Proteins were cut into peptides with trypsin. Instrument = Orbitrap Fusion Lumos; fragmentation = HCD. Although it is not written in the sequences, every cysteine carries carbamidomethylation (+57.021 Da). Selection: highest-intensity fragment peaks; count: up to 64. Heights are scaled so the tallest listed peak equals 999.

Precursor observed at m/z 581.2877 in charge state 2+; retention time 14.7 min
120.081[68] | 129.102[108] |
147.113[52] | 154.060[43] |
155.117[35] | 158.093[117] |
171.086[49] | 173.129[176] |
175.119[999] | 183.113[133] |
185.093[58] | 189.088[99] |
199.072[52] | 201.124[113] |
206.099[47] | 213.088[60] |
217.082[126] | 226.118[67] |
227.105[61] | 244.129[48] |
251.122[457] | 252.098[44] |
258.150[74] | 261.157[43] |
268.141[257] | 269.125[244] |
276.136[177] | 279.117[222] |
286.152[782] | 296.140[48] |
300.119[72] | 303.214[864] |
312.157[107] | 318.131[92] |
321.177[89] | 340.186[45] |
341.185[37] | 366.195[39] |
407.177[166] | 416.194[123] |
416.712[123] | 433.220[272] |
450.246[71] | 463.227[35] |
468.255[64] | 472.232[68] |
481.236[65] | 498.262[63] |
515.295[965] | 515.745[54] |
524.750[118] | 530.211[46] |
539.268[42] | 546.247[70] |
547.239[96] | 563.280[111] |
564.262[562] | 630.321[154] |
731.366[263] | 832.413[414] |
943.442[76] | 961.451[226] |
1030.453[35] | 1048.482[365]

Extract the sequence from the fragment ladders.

In neutral form, the 2+ precursor at m/z 581.2877 has a mass of 1160.561 Da.

The y ions, taken from the C-terminus, build up from water plus a proton (19.018):
y1 175.119: +156.101 = R
y2 303.214: +128.095 = K
y4 515.295: +212.081 = a gap (could be D + P, in either order)
y5 630.321: +115.026 = D
y6 731.366: +101.045 = T
y7 832.413: +101.047 = T
y8 961.451: +129.038 = E
Mass difference, last y ion to MH+: 200.12 = a gap (could be L/I + S, or T + V, in either order)

Combined: [200.12]ETTD[212.081]KR. These steps give only the mass of each gap.

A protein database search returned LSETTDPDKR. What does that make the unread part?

LS weighs 200.116, for the gap of 200.12.
PD weighs 212.080, for the gap of 212.081.
Its calculated mass is 1160.567 Da, and the precursor gives 1160.561.

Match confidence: 90%
Fragment matches: y1-NH3 158.093, a2 173.129, y1 175.119, b2-H2O 183.113, DP-CO internal 185.093, SE-CO internal 189.088, SE-H2O internal 199.072, b2 201.124, DP internal 213.088, SE internal 217.082, DK internal 244.129, SET-H2O internal 300.119, y2 303.214, b3-H2O 312.157, SET internal 318.131, PDK internal 341.185, y7++ 416.712, y8-H2O++ 472.232, y8++ 481.236, y4 515.295, y9-H2O++ 515.745, y9++ 524.750, y5 630.321, y6 731.366, y7 832.413, y8-H2O 943.442, y8 961.451